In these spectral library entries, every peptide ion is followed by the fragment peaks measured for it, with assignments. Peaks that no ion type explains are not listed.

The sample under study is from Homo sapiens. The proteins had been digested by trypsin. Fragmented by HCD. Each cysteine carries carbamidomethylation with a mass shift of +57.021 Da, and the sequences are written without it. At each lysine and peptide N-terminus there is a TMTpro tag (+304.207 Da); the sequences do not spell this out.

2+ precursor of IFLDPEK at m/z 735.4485
<pre>
> {677.417, 100} y3
> {793.479, 61} b4
> {418.300, 34} b1
> {451.322, 22} y1
> {565.368, 20} b2
> {390.306, 17} a1
> {305.216, 17} whole tag
> {792.442, 11} y4
> {1052.597, 9} y6
> {905.529, 4} y5
> {580.365, 4} y2
> {1019.574, 3} b6
> {650.457, 3} a3
> {537.375, 3} a2
> {120.081, 3} immonium F
> {659.404, 2} y3-H2O
> {726.443, 1} precursor-H2O 2+
</pre>
ID confidence: 99%